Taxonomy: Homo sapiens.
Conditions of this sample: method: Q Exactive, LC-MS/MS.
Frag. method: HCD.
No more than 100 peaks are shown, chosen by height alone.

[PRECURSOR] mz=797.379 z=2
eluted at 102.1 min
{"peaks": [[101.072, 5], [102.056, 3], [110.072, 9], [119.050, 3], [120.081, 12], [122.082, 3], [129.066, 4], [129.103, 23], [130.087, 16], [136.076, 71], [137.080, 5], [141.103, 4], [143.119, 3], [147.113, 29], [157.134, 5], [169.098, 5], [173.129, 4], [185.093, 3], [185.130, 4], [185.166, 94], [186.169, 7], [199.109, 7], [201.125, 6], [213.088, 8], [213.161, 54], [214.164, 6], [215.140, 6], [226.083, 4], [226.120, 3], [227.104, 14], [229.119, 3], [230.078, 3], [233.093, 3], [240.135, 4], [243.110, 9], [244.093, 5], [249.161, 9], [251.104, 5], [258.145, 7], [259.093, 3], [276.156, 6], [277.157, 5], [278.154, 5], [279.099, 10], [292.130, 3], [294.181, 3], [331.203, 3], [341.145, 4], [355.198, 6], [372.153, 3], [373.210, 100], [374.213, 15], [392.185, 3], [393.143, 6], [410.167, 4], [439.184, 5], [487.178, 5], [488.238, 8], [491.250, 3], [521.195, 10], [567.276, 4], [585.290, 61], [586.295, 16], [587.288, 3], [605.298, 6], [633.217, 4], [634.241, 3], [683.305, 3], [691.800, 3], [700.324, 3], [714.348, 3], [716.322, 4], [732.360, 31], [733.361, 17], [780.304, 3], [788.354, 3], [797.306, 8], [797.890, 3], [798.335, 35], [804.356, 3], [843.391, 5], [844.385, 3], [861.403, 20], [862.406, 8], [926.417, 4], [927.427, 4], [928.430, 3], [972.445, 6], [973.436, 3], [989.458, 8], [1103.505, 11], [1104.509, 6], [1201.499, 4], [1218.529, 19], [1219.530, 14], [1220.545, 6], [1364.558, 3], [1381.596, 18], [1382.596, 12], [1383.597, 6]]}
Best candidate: VLYDNQEFPDPEK, probability 0.99
Modifications: none; Calculated monoisotopic mass: 1592.7359 Da; Share of listed intensity explained: 80%; Taxon: Homo sapiens; Precursor neutral mass: 1592.743 Da; Residues the ladder does not order: V1-L2
What each peak is:
101.072	Imm-Q
102.056	Imm-E
120.081	Imm-F
129.103	y1-H2O
130.087	y1-NH3
136.076	Imm-Y
137.080	Imm-Y 13C
147.113	y1
185.093	internal PD-CO
185.166	a2
186.169	a2 13C
199.109	internal PE-CO
213.088	internal PD
213.161	b2
214.164	b2 13C
227.104	internal PE
230.078	internal DN
243.110	internal NQ
249.161	internal LY-CO
251.104	internal YD-CO
258.145	y2-H2O
276.156	y2
277.157	internal LY
279.099	internal YD
355.198	y3-H2O
372.153	internal NQE
373.210	y3
374.213	y3 13C
392.185	internal LYD
393.143	internal YDN
439.184	internal PDPE
487.178	internal DNQE
488.238	y4
491.250	b4
567.276	y5-H2O
585.290	y5
586.295	y5 13C
587.288	b5-H2O
605.298	b5
714.348	y6-H2O
716.322	b6-NH3
732.360	y6
733.361	y6 13C
843.391	y7-H2O
861.403	y7
862.406	y7 13C
989.458	y8
1103.505	y9
1104.509	y9 13C
1201.499	y10-NH3
1218.529	y10
1219.530	y10 13C
1364.558	y11-NH3
1381.596	y11
1382.596	y11 13C
1383.597	y11 13C2